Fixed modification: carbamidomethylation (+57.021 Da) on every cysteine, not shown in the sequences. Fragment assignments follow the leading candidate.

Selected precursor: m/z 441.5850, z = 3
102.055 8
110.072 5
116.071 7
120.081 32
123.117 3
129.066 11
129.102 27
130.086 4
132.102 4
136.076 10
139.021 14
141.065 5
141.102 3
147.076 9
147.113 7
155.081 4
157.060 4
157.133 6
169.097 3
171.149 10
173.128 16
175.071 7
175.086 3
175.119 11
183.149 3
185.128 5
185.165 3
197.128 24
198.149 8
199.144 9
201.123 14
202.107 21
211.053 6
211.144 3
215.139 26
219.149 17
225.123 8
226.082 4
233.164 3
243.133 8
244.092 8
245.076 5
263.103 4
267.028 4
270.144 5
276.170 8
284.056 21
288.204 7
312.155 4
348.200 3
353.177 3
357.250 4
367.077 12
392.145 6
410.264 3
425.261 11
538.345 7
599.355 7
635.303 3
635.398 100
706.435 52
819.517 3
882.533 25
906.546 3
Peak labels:
* 175.119 = y1
* 288.204 = y2
* 425.261 = y3
* 538.345 = y4
* 635.398 = y5
* 706.435 = y6
* 819.517 = y7
* 410.264 = y7(2+)
* 906.546 = y8
* 243.133 = b2
* 225.123 = b2-18
* 312.155 = b3-18
* 102.055 = a1
* 215.139 = a2
* 348.200 = int(PLH)
* 110.072 = H immonium
Putative peptide: ELSSSIAPLHLR (confidence 99%)
Precursor mass error: -1.7 ppm | Intensity explained: 38% | Bonds covered: 9 of 11 | Protein: Envoplakin (evplb, A0AC58J0P1) | Protein's organism: Danio rerio | Observed mass: 1321.733 Da

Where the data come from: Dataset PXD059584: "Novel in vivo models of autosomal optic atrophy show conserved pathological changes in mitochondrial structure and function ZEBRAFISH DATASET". Species: Danio rerio. The sample: material: larval heads. Proteolysis: trypsin. The peptides were measured on Q Exactive. Fragment m/z values are singly charged equivalents where a charge could be assigned, and as recorded otherwise.